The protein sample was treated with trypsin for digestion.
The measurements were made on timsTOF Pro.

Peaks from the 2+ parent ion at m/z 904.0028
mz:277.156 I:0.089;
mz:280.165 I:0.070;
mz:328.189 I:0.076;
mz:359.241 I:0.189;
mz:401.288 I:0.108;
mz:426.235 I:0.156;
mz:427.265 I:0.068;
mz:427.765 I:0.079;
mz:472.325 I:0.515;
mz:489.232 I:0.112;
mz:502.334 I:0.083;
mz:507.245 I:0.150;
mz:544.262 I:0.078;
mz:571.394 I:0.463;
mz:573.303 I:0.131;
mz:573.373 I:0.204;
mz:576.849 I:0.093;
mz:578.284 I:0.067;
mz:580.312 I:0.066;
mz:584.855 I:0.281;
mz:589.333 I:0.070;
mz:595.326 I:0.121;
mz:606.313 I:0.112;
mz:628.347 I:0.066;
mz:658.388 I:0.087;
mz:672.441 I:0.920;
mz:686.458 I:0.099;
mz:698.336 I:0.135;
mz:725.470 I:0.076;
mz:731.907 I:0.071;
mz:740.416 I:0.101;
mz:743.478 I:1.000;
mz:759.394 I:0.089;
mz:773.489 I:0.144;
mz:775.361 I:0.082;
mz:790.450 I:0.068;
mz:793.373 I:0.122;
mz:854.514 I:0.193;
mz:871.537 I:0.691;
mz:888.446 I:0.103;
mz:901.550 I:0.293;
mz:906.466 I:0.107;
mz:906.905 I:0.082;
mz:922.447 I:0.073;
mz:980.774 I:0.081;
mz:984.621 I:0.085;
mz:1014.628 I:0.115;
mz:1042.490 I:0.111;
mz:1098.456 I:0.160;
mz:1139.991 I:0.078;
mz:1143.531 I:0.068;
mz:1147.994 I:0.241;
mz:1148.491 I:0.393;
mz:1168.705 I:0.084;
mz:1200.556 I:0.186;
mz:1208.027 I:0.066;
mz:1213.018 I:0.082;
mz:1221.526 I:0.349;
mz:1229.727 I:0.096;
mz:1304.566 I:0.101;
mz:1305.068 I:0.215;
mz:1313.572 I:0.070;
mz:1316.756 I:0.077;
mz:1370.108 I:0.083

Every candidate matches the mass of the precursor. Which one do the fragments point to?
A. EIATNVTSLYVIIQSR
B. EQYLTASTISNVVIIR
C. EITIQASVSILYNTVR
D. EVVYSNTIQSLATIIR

The answer is D. Counting the matched b and y ions gives 0 for A, 3 for B, 0 for C and 14 for D.

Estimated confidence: firm
Peak labels: [(401.288, "y3"), (502.334, "y4"), (573.373, "y5"), (686.458, "y6"), (773.489, "y7"), (901.550, "y8"), (1014.628, "y9"), (1229.727, "y11"), (1316.756, "y12"), (740.416, "y13(2+)"), (328.189, "b3"), (578.284, "b5"), (793.373, "b7"), (906.466, "b8"), (731.907, "y13-NH3(2+)"), (775.361, "b7-H2O"), (888.446, "b8-H2O")]
Another precursor seems to contribute: YITEVGTMNVFMC[Carbamidomethyl]IK (2+, m/z 903.44): b2 277.156, b4 507.245, b5 606.313, y5 698.336, y8 1042.490, y10 1200.556